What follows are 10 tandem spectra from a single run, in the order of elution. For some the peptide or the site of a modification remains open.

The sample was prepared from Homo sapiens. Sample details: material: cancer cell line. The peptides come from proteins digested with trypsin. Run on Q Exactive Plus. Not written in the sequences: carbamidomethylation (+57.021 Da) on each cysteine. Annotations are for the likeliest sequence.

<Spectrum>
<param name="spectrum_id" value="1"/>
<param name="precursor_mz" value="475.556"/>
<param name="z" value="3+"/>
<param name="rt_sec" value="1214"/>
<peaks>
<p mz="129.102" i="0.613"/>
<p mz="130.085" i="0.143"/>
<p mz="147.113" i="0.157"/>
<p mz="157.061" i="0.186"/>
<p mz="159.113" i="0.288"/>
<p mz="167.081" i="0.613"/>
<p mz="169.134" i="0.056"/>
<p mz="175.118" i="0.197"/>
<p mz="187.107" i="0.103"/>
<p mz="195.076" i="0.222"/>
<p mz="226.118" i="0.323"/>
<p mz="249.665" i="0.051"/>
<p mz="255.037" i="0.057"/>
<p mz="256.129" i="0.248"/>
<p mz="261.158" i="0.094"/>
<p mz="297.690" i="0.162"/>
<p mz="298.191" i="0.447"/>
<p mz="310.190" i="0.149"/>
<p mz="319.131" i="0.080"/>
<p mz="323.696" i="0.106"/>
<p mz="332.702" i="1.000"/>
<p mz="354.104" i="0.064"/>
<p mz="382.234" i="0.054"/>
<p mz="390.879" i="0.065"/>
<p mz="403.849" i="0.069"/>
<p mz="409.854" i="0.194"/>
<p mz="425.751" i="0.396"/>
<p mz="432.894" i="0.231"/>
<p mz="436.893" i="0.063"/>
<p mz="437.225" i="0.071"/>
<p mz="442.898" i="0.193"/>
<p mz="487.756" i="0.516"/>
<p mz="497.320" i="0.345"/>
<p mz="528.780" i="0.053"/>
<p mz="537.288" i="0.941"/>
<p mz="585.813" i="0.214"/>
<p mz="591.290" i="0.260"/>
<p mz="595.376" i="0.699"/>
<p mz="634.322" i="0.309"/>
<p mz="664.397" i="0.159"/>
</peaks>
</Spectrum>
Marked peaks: 147.113: y1, 261.158: y2, 487.756: y9 2+, 537.288: y10 2+, 585.813: y11 2+, 390.879: y11 3+, 255.037: b2, 129.102: y1-H2O, 130.085: y1-NH3, 528.780: y10-NH3 2+, 157.061: b2-H3PO4, 442.898: prec-H3PO4 3+
Interpretation: SS(+79.97)PVNRPSSATNK (about even) or S(+79.97)SPVNRPSSATNK (less likely)
The peaks do not settle the modification site.

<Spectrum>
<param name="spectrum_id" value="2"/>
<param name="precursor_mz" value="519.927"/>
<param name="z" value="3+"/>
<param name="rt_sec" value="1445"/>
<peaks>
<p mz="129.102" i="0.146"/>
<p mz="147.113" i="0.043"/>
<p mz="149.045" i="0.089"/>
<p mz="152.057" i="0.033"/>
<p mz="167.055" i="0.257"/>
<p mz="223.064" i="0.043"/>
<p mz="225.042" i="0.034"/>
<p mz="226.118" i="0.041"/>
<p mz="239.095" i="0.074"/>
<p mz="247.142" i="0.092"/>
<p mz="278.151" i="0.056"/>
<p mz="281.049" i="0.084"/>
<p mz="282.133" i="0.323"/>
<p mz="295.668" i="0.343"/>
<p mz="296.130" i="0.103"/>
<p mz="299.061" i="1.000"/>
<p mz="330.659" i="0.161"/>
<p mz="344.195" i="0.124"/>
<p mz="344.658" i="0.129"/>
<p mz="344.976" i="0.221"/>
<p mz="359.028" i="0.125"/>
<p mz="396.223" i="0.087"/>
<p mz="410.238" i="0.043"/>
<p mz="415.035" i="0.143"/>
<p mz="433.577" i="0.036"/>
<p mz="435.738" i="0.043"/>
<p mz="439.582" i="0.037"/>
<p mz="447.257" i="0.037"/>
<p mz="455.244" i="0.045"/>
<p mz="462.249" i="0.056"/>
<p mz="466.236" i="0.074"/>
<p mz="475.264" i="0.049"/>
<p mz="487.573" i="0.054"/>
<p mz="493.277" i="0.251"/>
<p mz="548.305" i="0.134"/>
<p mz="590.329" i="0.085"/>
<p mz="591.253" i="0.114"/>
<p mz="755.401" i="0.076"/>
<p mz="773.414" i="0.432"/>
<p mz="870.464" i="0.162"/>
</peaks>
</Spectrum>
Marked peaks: 147.113: y1, 447.257: y4, 548.305: y5, 773.414: y7, 870.464: y8, 435.738: y8 2+, 591.253: b5, 296.130: b5 2+, 344.658: b6 2+, 129.102: y1-H2O, 755.401: y7-H2O, 475.264: y9-H2O 2+, 396.223: b4-H3PO4, 493.277: b5-H3PO4, 247.142: b5-H3PO4 2+, 590.329: b6-H3PO4, 295.668: b6-H3PO4 2+, 344.195: b7-H3PO4 2+, 226.118: PQ internal
Interpretation: SKT(+79.97)PPPPPQTAQTK (about even) or S(+79.97)KTPPPPPQTAQTK (less likely)
The peaks do not settle the modification site.

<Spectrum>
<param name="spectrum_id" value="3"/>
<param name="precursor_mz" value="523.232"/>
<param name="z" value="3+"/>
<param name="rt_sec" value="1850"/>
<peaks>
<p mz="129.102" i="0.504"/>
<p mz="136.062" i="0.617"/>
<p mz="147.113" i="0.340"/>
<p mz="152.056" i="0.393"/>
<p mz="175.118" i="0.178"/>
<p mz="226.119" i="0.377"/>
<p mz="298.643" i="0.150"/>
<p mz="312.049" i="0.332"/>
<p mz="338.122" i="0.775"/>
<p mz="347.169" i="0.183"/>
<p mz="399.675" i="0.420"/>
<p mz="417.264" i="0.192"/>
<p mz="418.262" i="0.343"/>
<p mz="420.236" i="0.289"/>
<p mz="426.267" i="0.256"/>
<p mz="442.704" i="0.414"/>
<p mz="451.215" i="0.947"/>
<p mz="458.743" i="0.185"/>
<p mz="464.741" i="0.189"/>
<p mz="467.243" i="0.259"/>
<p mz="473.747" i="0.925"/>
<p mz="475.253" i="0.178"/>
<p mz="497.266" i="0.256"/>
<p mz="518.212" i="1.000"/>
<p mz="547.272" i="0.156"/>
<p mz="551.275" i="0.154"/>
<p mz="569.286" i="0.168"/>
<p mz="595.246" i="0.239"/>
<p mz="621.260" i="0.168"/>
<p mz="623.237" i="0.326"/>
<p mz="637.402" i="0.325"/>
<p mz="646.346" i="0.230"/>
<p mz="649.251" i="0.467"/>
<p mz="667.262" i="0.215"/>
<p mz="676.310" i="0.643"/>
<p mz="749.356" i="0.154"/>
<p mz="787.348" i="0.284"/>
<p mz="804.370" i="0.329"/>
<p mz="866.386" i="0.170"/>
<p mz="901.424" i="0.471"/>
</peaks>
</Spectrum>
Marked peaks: 147.113: y1, 547.272: y5, 676.310: y6, 804.370: y7, 901.424: y8, 451.215: y8 2+, 338.122: b2, 667.262: b5, 129.102: y1-H2O, 787.348: y7-NH3, 442.704: y8-NH3 2+, 518.212: b4-H2O, 569.286: b5-H3PO4, 649.251: b5-H2O, 226.119: PQ internal
Interpretation: RT(+79.97)PTMPQEEAAEK (almost certain)
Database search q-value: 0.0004

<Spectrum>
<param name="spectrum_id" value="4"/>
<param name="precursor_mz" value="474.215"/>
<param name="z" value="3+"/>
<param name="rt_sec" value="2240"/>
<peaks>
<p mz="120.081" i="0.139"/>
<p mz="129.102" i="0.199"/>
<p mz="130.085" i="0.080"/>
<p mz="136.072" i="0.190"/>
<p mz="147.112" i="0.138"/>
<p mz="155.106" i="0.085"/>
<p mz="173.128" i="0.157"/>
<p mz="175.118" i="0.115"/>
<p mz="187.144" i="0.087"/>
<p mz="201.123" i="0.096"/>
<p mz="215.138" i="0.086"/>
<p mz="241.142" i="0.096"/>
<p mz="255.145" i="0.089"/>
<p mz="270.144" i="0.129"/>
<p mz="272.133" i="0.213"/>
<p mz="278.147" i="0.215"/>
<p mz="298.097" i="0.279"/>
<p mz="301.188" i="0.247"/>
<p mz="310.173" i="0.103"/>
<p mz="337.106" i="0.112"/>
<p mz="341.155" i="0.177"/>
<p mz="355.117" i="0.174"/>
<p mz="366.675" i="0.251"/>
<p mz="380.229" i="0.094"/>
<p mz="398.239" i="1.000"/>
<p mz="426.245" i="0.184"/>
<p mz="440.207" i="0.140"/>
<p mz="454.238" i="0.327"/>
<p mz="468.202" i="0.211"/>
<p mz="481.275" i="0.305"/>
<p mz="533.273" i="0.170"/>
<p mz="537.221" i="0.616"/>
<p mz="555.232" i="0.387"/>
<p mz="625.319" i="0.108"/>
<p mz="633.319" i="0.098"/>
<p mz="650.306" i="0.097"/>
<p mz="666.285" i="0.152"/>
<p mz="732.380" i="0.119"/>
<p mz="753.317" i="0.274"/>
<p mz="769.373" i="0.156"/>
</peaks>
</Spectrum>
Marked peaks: 147.112: y1, 301.188: y3, 398.239: y4, 666.285: y6, 753.317: y7, 298.097: b2, 355.117: b3, 468.202: b4, 555.232: b5, 129.102: y1-H2O, 130.085: y1-NH3, 380.229: y4-H2O, 481.275: y5-H3PO4, 241.142: y5-H3PO4 2+, 337.106: b3-H2O, 537.221: b5-H2O, 650.306: b6-H2O, 440.207: a4, 173.128: LS-CO internal, 201.123: LS internal
Interpretation: HCGLSLSST(+79.97)PPGK (highly likely)

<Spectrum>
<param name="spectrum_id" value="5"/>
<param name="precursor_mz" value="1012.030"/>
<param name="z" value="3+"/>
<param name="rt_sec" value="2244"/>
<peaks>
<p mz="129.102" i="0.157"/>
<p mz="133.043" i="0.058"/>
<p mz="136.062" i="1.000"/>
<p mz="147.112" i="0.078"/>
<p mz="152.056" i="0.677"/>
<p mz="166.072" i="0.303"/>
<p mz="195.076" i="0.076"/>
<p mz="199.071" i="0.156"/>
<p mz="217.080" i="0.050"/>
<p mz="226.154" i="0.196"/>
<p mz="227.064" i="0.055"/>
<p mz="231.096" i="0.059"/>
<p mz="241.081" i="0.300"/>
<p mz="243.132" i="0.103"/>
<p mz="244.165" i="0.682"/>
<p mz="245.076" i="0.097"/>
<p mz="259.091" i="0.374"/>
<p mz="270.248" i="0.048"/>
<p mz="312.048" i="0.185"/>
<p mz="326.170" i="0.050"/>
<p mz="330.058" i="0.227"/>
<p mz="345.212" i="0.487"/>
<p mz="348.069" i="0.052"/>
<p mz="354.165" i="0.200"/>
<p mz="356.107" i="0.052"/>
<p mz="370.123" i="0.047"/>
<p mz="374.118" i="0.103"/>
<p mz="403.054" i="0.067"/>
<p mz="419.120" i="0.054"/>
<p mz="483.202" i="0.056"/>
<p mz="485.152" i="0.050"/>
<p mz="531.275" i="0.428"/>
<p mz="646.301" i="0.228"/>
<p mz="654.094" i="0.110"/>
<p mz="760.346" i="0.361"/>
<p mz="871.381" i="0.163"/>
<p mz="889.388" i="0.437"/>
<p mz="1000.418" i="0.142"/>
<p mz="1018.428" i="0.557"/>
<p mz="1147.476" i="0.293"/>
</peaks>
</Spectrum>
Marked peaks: 147.112: y1, 244.165: y2, 345.212: y3, 531.275: y5, 646.301: y6, 760.346: y7, 889.388: y8, 1018.428: y9, 1147.476: y10, 259.091: b2, 129.102: y1-H2O, 226.154: y2-H2O, 871.381: y8-H2O, 1000.418: y9-H2O, 241.081: b2-H2O, 354.165: b3-H2O, 483.202: b4-H2O, 231.096: a2, 217.080: ED-CO internal, 227.064: ED-H2O internal, 243.132: EL internal, 245.076: ED internal, 356.107: EED-H2O internal, 374.118: EED internal, 419.120: CEE internal, 133.043: imm(C(cam))
Interpretation: EELEQQT(+79.97)DGDCEEDEEEENDGETPK (highly likely)
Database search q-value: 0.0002

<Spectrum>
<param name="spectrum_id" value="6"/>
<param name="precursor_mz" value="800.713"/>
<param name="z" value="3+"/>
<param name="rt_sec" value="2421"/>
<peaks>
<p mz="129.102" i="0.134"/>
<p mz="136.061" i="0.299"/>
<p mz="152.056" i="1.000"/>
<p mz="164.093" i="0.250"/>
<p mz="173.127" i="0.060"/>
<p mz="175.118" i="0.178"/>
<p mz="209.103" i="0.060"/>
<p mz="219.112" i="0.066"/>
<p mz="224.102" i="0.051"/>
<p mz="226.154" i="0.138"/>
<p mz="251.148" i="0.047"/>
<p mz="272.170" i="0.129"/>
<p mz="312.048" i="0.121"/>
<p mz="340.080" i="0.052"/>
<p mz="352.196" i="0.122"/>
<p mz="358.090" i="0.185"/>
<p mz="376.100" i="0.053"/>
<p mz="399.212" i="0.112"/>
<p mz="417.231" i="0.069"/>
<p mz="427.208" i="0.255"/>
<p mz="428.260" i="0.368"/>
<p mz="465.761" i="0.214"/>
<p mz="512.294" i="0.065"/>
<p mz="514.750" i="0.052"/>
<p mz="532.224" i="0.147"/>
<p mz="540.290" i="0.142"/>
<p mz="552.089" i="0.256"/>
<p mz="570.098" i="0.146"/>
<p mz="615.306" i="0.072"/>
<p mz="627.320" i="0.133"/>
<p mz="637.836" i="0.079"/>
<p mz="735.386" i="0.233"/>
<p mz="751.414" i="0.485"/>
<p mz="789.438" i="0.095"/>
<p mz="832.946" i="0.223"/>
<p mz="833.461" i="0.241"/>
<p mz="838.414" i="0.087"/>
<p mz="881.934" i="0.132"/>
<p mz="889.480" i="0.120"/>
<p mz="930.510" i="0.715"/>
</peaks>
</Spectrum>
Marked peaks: 175.118: y1, 428.260: y4, 514.750: y10 2+, 219.112: b2, 427.208: b4, 540.290: b5, 627.320: b6, 833.461: y9-H3PO4, 417.231: y9-H3PO4 2+, 930.510: y10-H3PO4, 465.761: y10-H3PO4 2+, 838.414: y17-H3PO4 2+, 881.934: y18-H3PO4 2+, 637.836: b13-H3PO4 2+, 399.212: a4, 512.294: a5
Interpretation: FAAHISPAQGS(+79.97)PKPPPAAS(+79.97)PGVR (highly likely)
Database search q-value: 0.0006

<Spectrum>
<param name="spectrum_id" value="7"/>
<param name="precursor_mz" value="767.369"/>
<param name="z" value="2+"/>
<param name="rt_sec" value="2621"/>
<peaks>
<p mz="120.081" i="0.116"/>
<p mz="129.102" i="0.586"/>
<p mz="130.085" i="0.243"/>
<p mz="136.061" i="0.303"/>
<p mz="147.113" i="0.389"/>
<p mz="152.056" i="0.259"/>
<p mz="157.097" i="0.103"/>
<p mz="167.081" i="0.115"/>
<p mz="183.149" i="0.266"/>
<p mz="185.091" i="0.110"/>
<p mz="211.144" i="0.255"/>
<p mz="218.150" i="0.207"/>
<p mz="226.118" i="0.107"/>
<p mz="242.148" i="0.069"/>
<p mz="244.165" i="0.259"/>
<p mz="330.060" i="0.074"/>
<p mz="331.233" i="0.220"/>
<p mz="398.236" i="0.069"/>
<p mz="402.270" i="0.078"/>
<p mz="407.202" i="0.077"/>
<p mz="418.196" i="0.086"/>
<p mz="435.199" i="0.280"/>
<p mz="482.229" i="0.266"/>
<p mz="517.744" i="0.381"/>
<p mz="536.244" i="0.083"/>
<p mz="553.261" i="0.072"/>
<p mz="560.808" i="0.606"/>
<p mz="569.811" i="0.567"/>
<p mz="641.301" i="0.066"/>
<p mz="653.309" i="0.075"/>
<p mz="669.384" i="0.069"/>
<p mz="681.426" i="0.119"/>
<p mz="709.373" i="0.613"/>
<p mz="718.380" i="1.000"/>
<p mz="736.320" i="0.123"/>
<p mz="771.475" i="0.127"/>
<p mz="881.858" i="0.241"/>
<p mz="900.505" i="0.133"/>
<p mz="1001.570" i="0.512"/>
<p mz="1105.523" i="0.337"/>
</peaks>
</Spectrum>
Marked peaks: 147.113: y1, 218.150: y2, 331.233: y3, 402.270: y4, 771.475: y8, 900.505: y9, 1001.570: y10, 569.811: y11 2+, 129.102: y1-H2O, 130.085: y1-NH3, 560.808: y11-H2O 2+, 435.199: b4-H3PO4, 536.244: b5-H3PO4, 736.320: b7-H3PO4, 418.196: b8-H3PO4 2+, 482.229: b9-H3PO4 2+, 517.744: b10-H3PO4 2+, 1105.523: b11-H3PO4, 553.261: b11-H3PO4 2+, 718.380: prec-H3PO4 2+
Interpretation: S(+79.97)DIHTEAVQAALAK (almost certain)
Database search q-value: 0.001

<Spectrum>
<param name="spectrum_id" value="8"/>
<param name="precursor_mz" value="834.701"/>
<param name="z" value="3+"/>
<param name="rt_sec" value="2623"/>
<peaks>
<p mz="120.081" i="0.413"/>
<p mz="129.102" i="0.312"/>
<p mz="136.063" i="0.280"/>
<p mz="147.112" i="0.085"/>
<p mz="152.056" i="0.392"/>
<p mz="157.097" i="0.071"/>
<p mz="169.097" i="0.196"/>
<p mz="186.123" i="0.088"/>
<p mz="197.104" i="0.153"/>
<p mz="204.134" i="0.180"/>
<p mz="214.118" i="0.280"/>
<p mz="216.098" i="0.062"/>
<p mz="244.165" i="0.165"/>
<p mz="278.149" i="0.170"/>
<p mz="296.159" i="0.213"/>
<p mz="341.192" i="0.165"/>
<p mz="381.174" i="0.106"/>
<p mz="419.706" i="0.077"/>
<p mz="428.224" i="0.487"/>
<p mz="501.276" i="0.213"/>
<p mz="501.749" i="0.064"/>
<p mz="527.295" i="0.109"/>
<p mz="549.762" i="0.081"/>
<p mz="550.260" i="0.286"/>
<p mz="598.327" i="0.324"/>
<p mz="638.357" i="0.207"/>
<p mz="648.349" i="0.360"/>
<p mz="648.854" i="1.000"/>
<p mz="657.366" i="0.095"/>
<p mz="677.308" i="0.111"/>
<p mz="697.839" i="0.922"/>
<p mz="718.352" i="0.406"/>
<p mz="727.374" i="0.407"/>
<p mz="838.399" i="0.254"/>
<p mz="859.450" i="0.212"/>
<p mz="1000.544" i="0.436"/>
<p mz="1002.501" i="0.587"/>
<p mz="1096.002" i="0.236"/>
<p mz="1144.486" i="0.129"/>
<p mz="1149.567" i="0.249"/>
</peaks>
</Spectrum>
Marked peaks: 147.112: y1, 204.134: y2, 341.192: y3, 428.224: y4, 527.295: y5, 598.327: y6, 727.374: y7, 1002.501: y9, 501.749: y9 2+, 1149.567: y10, 214.118: b2, 129.102: y1-H2O, 838.399: y8-NH3, 419.706: y8-NH3 2+, 1096.002: y21-H3PO4 2+, 186.123: a2, 120.081: imm(F)
Interpretation: VNS(+79.97)NGKESPGSSEFFQEAVSHGK (less likely) or VNSNGKES(+79.97)PGSSEFFQEAVSHGK (less likely) or VNSNGKESPGSS(+79.97)EFFQEAVSHGK (less likely) or VNSNGKESPGS(+79.97)SEFFQEAVSHGK (less likely)
The peaks do not settle the modification site.

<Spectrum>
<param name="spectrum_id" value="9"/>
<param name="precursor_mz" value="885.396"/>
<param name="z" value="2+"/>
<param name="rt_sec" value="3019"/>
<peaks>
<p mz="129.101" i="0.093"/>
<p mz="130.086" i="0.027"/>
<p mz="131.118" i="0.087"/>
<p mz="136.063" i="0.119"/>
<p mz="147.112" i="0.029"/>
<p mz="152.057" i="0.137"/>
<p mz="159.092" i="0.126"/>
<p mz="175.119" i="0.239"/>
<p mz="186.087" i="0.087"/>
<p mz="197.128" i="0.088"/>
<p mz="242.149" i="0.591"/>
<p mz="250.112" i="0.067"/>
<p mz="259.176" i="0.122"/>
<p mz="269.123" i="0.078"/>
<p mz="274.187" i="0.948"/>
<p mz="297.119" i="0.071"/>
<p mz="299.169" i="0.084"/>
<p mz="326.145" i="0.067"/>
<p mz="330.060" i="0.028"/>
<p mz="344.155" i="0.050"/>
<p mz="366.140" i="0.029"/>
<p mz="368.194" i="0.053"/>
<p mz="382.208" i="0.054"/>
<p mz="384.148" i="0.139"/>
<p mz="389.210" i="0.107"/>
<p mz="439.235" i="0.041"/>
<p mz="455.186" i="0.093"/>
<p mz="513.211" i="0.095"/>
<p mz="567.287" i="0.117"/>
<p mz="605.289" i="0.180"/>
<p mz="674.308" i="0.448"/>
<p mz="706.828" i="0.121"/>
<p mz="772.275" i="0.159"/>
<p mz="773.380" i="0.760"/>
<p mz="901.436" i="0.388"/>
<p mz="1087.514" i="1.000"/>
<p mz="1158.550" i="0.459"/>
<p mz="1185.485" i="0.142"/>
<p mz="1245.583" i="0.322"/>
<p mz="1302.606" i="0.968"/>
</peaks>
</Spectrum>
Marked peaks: 175.119: y1, 274.187: y2, 389.210: y3, 605.289: y5, 772.275: y6, 1185.485: y9, 242.149: b3, 674.308: y6-H3PO4, 773.380: y7-H3PO4, 901.436: y8-H3PO4, 1087.514: y9-H3PO4, 1158.550: y10-H3PO4, 1245.583: y11-H3PO4, 1302.606: y12-H3PO4, 567.287: b7-H2O, 186.087: QG internal, 299.169: LQG internal, 344.155: QGSA internal, 159.092: imm(W)
Interpretation: GALQGSAWQVS(+79.97)SEDVR (highly likely)
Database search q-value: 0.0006

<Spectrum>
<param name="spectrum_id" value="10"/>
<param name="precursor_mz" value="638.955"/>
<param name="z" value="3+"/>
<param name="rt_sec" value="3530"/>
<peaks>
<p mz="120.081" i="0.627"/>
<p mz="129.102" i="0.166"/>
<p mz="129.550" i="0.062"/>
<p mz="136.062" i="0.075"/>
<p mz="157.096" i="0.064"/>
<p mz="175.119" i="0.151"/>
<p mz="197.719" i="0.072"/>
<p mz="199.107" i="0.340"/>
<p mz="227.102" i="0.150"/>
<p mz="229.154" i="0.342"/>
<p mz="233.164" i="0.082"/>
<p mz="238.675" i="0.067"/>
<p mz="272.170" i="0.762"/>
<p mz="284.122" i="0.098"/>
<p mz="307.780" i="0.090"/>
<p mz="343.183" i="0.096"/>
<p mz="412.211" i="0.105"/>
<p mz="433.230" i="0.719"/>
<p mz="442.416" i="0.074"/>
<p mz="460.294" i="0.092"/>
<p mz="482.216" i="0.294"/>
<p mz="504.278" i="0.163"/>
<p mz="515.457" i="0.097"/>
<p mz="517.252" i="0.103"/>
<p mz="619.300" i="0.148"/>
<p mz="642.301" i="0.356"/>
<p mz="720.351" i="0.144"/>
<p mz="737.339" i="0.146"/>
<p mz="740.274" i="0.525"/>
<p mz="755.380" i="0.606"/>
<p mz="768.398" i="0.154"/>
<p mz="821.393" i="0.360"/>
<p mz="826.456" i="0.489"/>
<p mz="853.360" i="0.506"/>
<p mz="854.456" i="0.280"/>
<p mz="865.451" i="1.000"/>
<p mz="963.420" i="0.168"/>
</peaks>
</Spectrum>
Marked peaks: 175.119: y1, 272.170: y2, 284.122: y4 2+, 737.339: y6, 963.420: y8, 482.216: y8 2+, 343.183: b2, 740.274: b5, 853.360: b6, 768.398: y7-H3PO4, 865.451: y8-H3PO4, 433.230: y8-H3PO4 2+, 412.211: b3-H3PO4, 642.301: b5-H3PO4, 755.380: b6-H3PO4, 854.456: b7-H3PO4, 199.107: PE-CO internal, 227.102: PE internal
Interpretation: RWS(+79.97)TELVPEGLQS(+79.97)PR (more likely than not) or RWST(+79.97)ELVPEGLQS(+79.97)PR (less likely)
The peaks do not settle the modification site.